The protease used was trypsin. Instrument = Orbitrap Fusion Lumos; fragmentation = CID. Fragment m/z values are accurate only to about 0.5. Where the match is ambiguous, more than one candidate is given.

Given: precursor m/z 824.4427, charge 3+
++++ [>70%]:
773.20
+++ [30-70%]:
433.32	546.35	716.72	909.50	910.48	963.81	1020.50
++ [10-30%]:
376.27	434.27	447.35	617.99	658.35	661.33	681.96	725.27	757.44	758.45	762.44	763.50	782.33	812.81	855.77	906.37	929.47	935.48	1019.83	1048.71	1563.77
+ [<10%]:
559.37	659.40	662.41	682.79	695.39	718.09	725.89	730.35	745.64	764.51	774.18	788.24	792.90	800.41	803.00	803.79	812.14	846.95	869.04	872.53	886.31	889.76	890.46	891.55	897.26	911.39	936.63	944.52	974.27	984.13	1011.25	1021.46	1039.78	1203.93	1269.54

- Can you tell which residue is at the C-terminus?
  K = lysine.

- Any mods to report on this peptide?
  Yes, the peptide carries a TMT 6/10/11-plex tag on the N-terminus, oxidation on M9 and a TMT 6/10/11-plex tag on K18.

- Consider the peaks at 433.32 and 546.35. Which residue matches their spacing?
  The difference is 113.03, which corresponds to leucine or isoleucine (L/I), residue mass 113.08.

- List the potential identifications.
  1. (+229.16)-SELVVDSQM(+15.99)QSIFTDIGK(+229.16) (very high)

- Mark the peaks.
  773.20 [b12-H2O^2+] | 433.32 [y2] | 1020.50 [b16^2+] | 716.72 [b11-H2O^2+] | 909.50 [y6] | 546.35 [y3] | 963.81 [b15^2+] | 1048.71 [b17^2+] | 376.27 [y1] | 906.37 [b14^2+] | 757.44 [b5] | 762.44 [y5] | 661.33 [y4] | 855.77 [b13^2+] | 782.33 [b12^2+] | 658.35 [b4] | 617.99 [b9^2+] | 725.27 [b11^2+] | 758.45 [b5 13C] | 434.27 [y2 13C] | 763.50 [y5 13C] | 681.96 [b10^2+] | 872.53 [b6] | 1011.25 [b16-H2O^2+] | 800.41 [y12^2+] | 891.55 [y6-H2O] | 662.41 [y4 13C] | 659.40 [b4 13C] | 559.37 [b3]

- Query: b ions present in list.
  b3, b4, b5, b6, b9, b10, b11, b12, b13, b14, b15, b16 and b17.

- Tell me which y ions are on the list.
  y1, y2, y3, y4, y5, y6 and y12.